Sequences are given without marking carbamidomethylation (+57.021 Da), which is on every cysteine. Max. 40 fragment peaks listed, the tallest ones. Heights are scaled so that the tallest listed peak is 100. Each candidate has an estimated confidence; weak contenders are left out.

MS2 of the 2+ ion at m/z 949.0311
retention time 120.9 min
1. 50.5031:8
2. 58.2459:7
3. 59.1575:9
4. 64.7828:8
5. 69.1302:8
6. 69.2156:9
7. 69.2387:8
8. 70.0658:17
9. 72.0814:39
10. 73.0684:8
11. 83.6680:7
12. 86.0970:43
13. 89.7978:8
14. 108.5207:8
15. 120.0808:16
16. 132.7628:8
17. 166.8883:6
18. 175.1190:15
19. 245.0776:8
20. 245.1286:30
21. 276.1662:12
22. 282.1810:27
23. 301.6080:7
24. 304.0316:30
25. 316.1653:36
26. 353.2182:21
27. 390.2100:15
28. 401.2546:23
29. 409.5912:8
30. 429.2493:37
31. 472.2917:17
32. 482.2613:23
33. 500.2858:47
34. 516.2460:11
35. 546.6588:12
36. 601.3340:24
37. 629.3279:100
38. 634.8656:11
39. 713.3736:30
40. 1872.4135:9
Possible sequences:
1. FPALAEPVSLGALQLNTR 0.90
Formula: C86H141N23O25
Theoretical neutral mass: 1896.0469 Da
Matched intensity: 72%
Source protein: Xenobiotic reductase (CNAG_01112, J9VR03)
Position in protein: 6-23
Measured neutral mass: 1896.048 Da
Order not fixed by the main ion series: F1-P2, P7-L15
Annotated peaks:
P immonium	70.0658
V immonium	72.0814
L/I immonium	86.0970
F immonium	120.0808
y1	175.1190
b2	245.1286
y2	276.1662
internal-PAL	282.1810
b3	316.1653
internal-PALA	353.2182
y3	390.2100
a4	401.2546
b4	429.2493
a5	472.2917
internal-PALAE	482.2613
b5	500.2858
a6	601.3340
b6	629.3279
y12 2+	634.8656

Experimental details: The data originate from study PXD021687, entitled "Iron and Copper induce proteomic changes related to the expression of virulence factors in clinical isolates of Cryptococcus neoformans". The sample analysed here came from Cryptococcus neoformans VNI. Sample details: strain: clinical isolate 2807 (VNI); material: cytoplasmic protein extract of yeast cells; medium: minimal medium. The protease used was trypsin. The experiment used Q Exactive HF as its mass spectrometer.